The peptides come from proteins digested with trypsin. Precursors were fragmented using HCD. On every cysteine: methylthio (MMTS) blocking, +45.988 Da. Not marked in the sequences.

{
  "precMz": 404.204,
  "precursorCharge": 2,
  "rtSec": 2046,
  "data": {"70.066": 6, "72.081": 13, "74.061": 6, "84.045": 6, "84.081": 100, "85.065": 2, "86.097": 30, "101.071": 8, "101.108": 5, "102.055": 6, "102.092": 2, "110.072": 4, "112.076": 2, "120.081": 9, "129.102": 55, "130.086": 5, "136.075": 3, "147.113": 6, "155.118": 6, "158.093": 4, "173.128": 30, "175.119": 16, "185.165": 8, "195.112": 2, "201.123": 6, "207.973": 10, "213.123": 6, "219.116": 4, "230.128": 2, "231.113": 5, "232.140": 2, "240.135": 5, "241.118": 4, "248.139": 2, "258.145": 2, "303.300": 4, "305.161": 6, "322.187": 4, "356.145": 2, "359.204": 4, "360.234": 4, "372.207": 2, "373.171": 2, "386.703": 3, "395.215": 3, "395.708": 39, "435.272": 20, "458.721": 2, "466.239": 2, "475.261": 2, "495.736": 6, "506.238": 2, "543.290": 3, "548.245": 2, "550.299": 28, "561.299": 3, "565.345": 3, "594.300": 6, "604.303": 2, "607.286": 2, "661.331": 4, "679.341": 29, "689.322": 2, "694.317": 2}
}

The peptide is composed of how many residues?
It contains 7 residues.

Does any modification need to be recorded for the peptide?
Yes, specifically oxidation on M4.

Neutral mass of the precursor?
In daltons, 806.393, from (m/z − 1.00728) × 2.

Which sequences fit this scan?
LSTM(+15.99)SPR
Estimated confidence: very high

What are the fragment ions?
m/z 86.097: Imm-L/I
m/z 173.128: a2
m/z 175.119: y1
m/z 70.066: Imm-P
m/z 74.061: Imm-T
m/z 201.123: b2
m/z 158.093: y1-NH3
m/z 359.204: y3
m/z 543.290: y5-CH4SO
m/z 607.286: y5
m/z 694.317: y6
m/z 506.238: y4
m/z 372.207: prec-CH4SO++

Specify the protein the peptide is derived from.
MORC family CW-type zinc finger protein 4 (Morc4, Q8BMD7), residues 32 to 38; it is shared, with other genes numbering 1.

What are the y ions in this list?
y1, y3, y4, y5 and y6.

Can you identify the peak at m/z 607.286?
The peak at m/z 607.286 is the ion y5, which here means the last 5 residues (TMSPR), charge 1+.

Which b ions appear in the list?
b2.